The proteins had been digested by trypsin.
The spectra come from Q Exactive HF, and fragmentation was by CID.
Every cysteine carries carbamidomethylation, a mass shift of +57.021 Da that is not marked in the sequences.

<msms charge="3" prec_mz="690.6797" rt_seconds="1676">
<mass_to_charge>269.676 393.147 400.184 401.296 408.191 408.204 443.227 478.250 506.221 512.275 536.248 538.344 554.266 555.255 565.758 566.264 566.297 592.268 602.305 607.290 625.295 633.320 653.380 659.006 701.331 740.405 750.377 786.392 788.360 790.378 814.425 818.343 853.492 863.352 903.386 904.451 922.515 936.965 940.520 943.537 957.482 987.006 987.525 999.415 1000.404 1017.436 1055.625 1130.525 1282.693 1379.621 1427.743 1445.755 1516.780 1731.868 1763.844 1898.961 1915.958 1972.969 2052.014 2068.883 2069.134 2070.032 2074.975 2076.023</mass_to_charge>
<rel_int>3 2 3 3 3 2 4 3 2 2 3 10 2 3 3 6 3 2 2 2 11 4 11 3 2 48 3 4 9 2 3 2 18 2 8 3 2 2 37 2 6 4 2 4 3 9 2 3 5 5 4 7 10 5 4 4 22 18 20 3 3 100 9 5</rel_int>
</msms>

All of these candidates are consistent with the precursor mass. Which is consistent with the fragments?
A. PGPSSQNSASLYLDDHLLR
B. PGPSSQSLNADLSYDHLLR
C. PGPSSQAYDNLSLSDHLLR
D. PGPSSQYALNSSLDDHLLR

Which one? C, PGPSSQAYDNLSLSDHLLR.

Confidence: very high, 99%
Labelled peaks: 269.676 y4^2+, 400.184 internal PSSQ, 408.191 b5-H2O, 536.248 b6-H2O, 538.344 y4, 554.266 b6, 607.290 b7-H2O, 625.295 b7, 633.320 y11-NH3^2+, 653.380 y5, 740.405 y6, 750.377 y13-NH3^2+, 788.360 b8, 853.492 y7, 903.386 b9, 922.515 y8-H2O, 940.520 y8, 987.006 y18^2+, 999.415 b10-H2O, 1000.404 b10-NH3, 1017.436 b10, 1130.525 b11, 1282.693 y11, 1427.743 y12-H2O, 1445.755 y12, 1516.780 y13, 1731.868 y15, 1898.961 y17-NH3, 1915.958 y17, 1972.969 y18, 2070.032 precursor